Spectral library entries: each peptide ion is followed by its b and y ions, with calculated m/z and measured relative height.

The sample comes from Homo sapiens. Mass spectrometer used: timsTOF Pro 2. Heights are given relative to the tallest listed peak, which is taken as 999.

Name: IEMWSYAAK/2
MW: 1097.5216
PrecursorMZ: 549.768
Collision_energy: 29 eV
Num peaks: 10
218.150 100 y2
243.134 173 b2
289.187 16 y3
374.174 50 b3
452.250 244 y4
539.282 301 y5
560.254 82 b4
725.362 579 y6
856.402 999 y7
985.445 323 y8

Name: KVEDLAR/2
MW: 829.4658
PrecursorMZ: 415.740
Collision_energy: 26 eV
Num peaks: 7
246.156 218 y2
359.240 591 y3
472.240 239 b4
474.267 380 y4
585.324 138 b5
603.310 955 y5
702.378 999 y6

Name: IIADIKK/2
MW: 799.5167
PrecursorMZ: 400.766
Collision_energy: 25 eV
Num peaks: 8
227.175 83 b2
275.208 52 y2
298.213 30 b3
388.292 91 y3
413.239 46 b4
503.319 112 y4
574.356 999 y5
687.440 472 y6

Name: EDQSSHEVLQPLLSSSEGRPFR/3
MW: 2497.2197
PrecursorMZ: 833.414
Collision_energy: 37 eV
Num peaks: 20
460.167 999 b4
575.341 587 y4
624.838 865 y11++
673.365 577 y12++
682.328 824 b12++
684.258 515 b6
737.394 494 y13++
761.405 690 y6
793.936 855 y14++
813.301 237 b7
825.902 556 b15++
843.470 566 y15++
848.437 679 y7
907.992 618 y16++
912.369 227 b8
976.521 536 y17++
1025.453 463 b9
1040.501 247 b19++
1153.512 618 b10
1345.722 515 y12